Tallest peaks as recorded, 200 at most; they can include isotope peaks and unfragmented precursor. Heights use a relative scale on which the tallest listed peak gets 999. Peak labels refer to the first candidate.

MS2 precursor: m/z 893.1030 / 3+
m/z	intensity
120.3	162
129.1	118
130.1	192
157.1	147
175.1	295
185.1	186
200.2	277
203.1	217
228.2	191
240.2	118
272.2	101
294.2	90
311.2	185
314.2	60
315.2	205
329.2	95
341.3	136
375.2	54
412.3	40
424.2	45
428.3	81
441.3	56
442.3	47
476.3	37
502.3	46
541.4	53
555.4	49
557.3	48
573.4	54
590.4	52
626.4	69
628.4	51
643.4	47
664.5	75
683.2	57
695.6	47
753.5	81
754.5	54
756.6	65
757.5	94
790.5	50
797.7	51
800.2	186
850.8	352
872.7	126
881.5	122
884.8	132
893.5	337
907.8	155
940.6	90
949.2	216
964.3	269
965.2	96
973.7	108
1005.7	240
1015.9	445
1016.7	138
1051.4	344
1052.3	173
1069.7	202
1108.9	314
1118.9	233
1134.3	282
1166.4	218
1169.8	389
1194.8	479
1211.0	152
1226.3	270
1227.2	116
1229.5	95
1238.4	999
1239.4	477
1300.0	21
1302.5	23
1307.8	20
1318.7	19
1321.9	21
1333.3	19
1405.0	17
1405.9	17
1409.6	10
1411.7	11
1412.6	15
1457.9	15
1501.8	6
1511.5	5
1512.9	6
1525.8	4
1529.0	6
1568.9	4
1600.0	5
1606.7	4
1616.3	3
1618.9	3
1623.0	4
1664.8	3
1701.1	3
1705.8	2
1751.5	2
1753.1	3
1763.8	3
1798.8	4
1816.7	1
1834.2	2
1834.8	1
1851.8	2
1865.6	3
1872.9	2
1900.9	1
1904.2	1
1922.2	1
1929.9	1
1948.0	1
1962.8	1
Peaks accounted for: y2 +FK = 294.2, y3 +F = 441.3, y4 +N = 555.4, y5 +A = 626.4, y12²⁺ = 683.2, y13²⁺ +F = 756.6, y14²⁺ +S = 800.2, y15²⁺ +T = 850.8, y17²⁺ +NL = 964.3, y17³⁺ = 643.4, y18²⁺ +C = 1015.9, y19²⁺ +A = 1051.4, y20²⁺ +D = 1108.9, y22²⁺ +GD = 1194.8, y23²⁺ +S = 1238.4, b2 +TT = 203.1, b22²⁺ = 1118.9, y1-H2O = 129.1, y1-NH3 = 130.1, y3-NH3 = 424.2, b2-H2O = 185.1, b3-H2O = 272.2, b4-H2O = 329.2, a2 = 175.1, b12 or y21²⁺ = 1166.4, immonium F = 120.3
Suggested sequence: TTSGDDACNLTSFRPATLTVANFFK 0.99
PTMs: none
Molecular formula: C117H181N31O39S
Precursor error: +0.7 ppm
Share of listed intensity explained: 46%
From protein: Dedicator of cytokinesis protein 7 (Dock7, Q8R1A4)
Location: 450-474
Order taken from the database: G4-D5, N9-L10, R14-V20, F24-K25

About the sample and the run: The sample comes from Mus musculus. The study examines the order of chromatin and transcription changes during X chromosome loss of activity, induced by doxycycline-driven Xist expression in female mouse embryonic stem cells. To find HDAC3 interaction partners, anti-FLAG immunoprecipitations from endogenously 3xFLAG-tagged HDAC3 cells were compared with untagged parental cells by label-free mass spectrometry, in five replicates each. Experimental condition: strain: TX1072 female embryonic stem cell line or derived clone; material: embryonic stem cell nuclear extract; extract: anti-FLAG immunoprecipitation, on-bead digest. The proteins were cleaved with trypsin. The fragmentation method was HCD, and the measurements were made on Orbitrap Fusion. Expect fragment mass errors of up to 0.5 m/z.